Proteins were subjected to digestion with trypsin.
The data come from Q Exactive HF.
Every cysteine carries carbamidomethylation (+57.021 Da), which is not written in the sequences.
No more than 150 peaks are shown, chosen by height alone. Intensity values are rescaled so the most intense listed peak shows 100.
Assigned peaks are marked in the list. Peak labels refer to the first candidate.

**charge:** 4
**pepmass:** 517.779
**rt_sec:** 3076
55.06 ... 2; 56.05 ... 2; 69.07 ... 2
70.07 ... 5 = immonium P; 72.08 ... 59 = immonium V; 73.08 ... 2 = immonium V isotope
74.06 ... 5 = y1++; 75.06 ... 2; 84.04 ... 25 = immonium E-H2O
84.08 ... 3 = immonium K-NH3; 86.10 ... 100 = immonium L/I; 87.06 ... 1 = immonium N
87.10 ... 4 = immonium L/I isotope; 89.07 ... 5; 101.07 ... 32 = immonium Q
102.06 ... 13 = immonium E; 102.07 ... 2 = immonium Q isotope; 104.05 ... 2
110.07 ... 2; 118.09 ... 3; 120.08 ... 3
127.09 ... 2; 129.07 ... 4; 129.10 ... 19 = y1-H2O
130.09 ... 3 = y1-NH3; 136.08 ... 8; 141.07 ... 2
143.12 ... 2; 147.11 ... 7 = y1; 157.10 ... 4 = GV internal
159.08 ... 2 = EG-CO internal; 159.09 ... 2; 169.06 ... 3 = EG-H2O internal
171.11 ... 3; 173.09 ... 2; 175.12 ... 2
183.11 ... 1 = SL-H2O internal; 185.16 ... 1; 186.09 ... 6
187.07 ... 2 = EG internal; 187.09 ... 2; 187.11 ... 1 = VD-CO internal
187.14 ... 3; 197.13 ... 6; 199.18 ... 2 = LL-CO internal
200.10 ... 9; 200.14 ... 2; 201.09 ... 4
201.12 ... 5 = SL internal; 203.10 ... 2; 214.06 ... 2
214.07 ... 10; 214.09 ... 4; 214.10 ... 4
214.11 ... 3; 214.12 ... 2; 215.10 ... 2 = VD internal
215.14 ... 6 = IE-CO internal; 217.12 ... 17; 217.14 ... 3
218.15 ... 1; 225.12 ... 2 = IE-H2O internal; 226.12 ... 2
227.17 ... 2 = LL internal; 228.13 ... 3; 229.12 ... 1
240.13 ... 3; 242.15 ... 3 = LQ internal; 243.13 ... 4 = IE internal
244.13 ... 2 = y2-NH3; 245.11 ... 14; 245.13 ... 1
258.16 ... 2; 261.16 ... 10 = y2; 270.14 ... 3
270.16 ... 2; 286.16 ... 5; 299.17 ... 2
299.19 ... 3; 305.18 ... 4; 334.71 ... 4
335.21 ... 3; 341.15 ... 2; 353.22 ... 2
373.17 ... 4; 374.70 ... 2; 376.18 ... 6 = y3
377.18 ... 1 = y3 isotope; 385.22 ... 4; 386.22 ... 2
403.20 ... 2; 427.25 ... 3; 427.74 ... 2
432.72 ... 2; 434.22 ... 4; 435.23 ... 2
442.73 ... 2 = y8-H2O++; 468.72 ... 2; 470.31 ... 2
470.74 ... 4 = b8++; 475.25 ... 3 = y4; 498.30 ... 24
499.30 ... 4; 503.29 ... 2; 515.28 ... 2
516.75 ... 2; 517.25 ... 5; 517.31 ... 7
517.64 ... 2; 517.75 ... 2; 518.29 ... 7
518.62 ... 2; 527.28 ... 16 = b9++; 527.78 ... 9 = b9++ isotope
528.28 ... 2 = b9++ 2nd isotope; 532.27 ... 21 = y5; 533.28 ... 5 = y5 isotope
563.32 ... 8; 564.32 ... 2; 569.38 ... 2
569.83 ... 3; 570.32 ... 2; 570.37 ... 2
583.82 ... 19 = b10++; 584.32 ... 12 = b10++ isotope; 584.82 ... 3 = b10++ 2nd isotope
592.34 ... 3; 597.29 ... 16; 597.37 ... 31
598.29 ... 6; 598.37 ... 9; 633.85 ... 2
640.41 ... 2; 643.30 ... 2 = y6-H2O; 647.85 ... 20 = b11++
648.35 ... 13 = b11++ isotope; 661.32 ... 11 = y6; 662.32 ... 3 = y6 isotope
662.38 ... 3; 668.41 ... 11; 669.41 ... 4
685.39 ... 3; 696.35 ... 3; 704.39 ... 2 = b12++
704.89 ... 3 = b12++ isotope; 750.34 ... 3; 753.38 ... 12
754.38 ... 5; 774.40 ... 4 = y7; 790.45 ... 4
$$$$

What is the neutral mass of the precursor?
In daltons, 2067.087, from (m/z − 1.00728) × 4.

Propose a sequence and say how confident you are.
RNSRPNQSLLQIEGVDNK
Chance of being right: 99%
Other contenders: none found